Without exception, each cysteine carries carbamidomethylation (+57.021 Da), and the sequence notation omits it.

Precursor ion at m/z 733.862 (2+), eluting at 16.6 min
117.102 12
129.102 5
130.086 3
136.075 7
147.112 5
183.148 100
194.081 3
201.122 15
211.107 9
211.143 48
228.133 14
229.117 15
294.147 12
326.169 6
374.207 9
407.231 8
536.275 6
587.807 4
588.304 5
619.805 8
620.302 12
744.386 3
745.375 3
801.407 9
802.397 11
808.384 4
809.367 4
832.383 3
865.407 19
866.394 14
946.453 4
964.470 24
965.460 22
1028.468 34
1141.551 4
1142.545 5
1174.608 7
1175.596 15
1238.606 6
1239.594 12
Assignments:
- y1 +K, 147.112
- y2 +M[+15.9949], 294.147
- y3 +I, 407.231
- y4 +E, 536.275
- y7 +GTN, 808.384
- y8 +G, 865.407
- y9 +Y, 1028.468
- y10 +I, 1141.551
- y11 +P, 1238.606
- y11²⁺, 619.805
- b2 +VQ[+0.9840], 229.117
- b3 +P, 326.169
- y1-H2O, 129.102
- y1-NH3, 130.086
- y7-CH4SO, 744.386
- y8-CH4SO, 801.407
- y9-CH4SO, 964.470
- y11-CH4SO, 1174.608
- y11-CH4SO²⁺, 587.807
- b2-H2O, 211.107
- a2, 201.122
- PIY internal, 374.207
- immonium Y, 136.075
- y11-CH4SO²⁺ M+1, 588.304
- y10 M+1, 1142.545
Best hit: VQ[+0.9840]PIYGGTNEIM[+15.9949]K (prob. 95%)
PTMs: deamidation on Q2 and oxidation on M12
Formula: C64H103N15O22S
Monoisotopic mass: 1465.7123 Da
Matched intensity: 46%
Bonds covered: 9 of 12
From protein: Long-chain specific acyl-CoA dehydrogenase, mitochondrial (Acadl, P51174)
Position in protein: 407-419
Organism: Mus musculus
Neutral mass: 1465.709 Da
Order not shown by the fragments: V1-Q2, G7-N9

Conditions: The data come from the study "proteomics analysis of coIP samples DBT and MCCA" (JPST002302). Species of origin: Mus musculus. Sample details: genotype: wild type; treatment: anti-MCCA antibody pull-down. Proteins were digested with trypsin. The mass spectrometer used was Q Exactive, with HCD as the fragmentation method.